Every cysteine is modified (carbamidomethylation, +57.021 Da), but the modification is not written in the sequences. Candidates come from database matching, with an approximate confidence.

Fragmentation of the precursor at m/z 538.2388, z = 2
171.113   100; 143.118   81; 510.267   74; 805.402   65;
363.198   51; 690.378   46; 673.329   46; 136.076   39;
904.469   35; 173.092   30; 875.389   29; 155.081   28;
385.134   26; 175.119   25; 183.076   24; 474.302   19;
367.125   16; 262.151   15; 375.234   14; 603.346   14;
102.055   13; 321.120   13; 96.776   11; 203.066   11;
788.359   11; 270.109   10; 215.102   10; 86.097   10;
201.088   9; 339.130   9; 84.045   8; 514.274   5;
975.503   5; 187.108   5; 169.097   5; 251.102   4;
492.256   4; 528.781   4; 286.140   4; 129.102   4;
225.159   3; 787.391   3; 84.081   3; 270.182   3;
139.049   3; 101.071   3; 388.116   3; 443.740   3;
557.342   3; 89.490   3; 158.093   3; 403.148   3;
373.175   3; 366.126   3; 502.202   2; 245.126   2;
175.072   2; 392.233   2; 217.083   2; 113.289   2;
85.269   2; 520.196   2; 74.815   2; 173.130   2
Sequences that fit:
* EASDYFTSR [99%]
PTMs: none
Precursor mass error: +1.2 ppm
Species: Escherichia coli
Measured neutral mass: 1074.463 Da
Order taken from the database: E1-A2
Identified fragments: 84.045 is E-18 immonium | 102.055 is a1 | 136.076 is Y immonium | 158.093 is y1-17 | 173.092 is a2 | 175.072 is internal-SD-28 | 175.119 is y1 | 183.076 is b2-18 | 201.088 is b2 | 203.066 is internal-SD | 245.126 is y2-17 | 262.151 is y2 | 270.109 is b3-18 | 363.198 is y3 | 385.134 is b4-18 | 403.148 is b4 | 492.256 is y4-18 | 510.267 is y4 | 673.329 is y5 | 788.359 is y6 | 875.389 is y7
Likely also present: VAVDSEVTVR (2+, m/z 537.79): 171.113 is b2 | 270.182 is b3 | 375.234 is y3 | 474.302 is y4 | 603.346 is y5 | 690.378 is y6 | 805.402 is y7 | 904.469 is y8

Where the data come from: Species in the dataset: Escherichia coli and Bacillus subtilis subsp. subtilis 6051-HGW. Conditions of this sample: strain: K12; material: cells; medium: M9 minimal medium with glucose; treatment: glucose-2-13C labeling; dose: 0% 13C2 glucose (natural abundance). Cleaved with trypsin. Instrument = Q Exactive Plus; fragmentation = HCD.